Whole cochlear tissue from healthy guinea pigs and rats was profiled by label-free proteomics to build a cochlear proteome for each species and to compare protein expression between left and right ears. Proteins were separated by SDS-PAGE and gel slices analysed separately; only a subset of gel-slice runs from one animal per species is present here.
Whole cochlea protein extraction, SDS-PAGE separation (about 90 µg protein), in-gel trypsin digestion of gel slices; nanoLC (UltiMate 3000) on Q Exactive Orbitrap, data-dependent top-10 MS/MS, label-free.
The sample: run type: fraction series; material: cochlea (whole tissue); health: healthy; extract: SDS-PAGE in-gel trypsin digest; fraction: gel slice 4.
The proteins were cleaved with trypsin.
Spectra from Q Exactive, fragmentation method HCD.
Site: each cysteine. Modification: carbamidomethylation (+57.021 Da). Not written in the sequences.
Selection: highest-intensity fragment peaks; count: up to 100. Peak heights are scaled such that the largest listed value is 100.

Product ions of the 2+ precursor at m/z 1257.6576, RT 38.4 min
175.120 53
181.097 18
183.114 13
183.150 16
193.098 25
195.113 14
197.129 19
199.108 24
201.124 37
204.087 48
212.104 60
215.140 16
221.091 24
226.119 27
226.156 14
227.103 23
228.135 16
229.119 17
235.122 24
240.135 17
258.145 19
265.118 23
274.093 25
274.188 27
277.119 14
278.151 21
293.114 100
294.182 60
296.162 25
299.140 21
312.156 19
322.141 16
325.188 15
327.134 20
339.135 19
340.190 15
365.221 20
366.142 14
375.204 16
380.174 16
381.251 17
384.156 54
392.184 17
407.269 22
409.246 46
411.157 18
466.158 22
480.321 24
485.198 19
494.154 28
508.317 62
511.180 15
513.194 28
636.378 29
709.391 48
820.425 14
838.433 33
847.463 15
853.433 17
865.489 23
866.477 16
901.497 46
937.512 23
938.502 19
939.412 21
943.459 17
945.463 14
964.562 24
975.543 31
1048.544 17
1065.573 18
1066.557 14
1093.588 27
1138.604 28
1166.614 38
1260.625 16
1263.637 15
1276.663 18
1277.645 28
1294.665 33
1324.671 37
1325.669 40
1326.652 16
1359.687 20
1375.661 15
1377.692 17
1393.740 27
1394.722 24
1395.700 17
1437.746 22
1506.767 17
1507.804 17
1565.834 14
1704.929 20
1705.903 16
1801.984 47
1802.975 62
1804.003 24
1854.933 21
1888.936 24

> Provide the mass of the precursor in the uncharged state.
2513.301 Da; that is (m/z − 1.00728) times 2.

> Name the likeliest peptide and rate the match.
GYYEVTPPTLVQTQVEGGSTLFK - 99%

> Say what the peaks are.
508.317 = y4 | 1802.975 = y17 isotope | 294.182 = y2 | 384.156 = b3 | 709.391 = y7 | 1801.984 = y17 | 901.497 = y17 2+ | 409.246 = internal PPTL | 1166.614 = y11 | 1294.665 = y12 | 838.433 = y8 | 636.378 = internal PPTLVQ | 1277.645 = y12-NH3 | 513.194 = b4 | 1138.604 = y21-H2O 2+ | 1393.740 = y13 | 296.162 = internal TPP | 193.098 = a2 | 221.091 = b2 | 937.512 = y9 | 407.269 = y3 | 278.151 = internal TPP-H2O | 1704.929 = y16 | 1276.663 = y12-H2O | 1065.573 = y10 | 392.184 = internal YEV | 1048.544 = y10-NH3 | 366.142 = b3-H2O | 820.425 = y8-H2O

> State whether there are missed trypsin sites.
There are none.

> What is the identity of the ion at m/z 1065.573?
m/z 1065.573 corresponds to y10, i.e. the last 10 residues (QVEGGSTLFK), charge 1+.

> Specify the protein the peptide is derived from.
Asparagine--tRNA ligase, cytoplasmic (Nars1, H0VN93, Cavia porcellus), residues 275 to 297 (shared; other genes: 1).